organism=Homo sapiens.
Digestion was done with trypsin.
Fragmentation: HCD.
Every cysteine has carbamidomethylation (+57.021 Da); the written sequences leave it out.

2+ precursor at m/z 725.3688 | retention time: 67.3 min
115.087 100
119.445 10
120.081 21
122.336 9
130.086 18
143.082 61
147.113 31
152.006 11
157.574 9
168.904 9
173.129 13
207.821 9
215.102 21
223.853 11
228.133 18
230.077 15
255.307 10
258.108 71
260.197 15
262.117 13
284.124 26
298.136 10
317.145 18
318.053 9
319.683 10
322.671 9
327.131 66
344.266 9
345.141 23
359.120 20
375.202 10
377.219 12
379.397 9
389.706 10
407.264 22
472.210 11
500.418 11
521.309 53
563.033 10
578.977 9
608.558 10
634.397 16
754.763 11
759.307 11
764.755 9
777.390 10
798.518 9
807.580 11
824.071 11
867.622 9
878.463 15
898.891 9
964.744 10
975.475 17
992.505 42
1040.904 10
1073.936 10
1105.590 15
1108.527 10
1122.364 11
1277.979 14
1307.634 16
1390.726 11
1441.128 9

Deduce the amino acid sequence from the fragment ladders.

In neutral form, the 2+ precursor at m/z 725.3688 has a mass of 1448.723 Da.

y series, C-terminal residue first, counted from water plus a proton (19.018):
y1 147.113: +128.095 = K
y2 260.197: +113.084 = L/I
y3 407.264: +147.067 = F
y4 521.309: +114.045 = N
y5 634.397: +113.088 = L/I
y7 878.463: +244.066 = a gap consistent with D + E
y8 992.505: +114.042 = N
y9 1105.590: +113.085 = L/I
Step from the last y ion to MH+: 344.14 = unidentified residues

b ladder from the N-terminus, baseline proton = 1.007:
b? 143.082: +142.075 = perhaps A + A
b? 258.108: +115.026 = D
b? 345.141: +87.033 = S

Sequence with mass gaps: (142.075 Da)DSLN(244.066 Da)LNFLK. L stands for leucine or isoleucine, which have the same mass.

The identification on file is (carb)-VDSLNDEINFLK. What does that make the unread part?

(carb)-V weighs 142.074, for the gap of 142.075.
DE weighs 244.070, for the gap of 244.066.
Its calculated mass is 1448.715 Da, and the precursor gives 1448.723.

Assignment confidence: 99%
Marked peaks:
115.087  a1
258.108  b2
327.131  b3-18
143.082  b1
521.309  y4
992.505  y8
147.113  y1
345.141  b3
407.264  y3
120.081  imm(F)
359.120  int NDE
130.086  y1-17
228.133  int LN
317.145  a3
975.475  y8-17
634.397  y5
260.197  y2
1105.590  y9
230.077  int ND
878.463  y7
262.117  int NF
375.202  int INF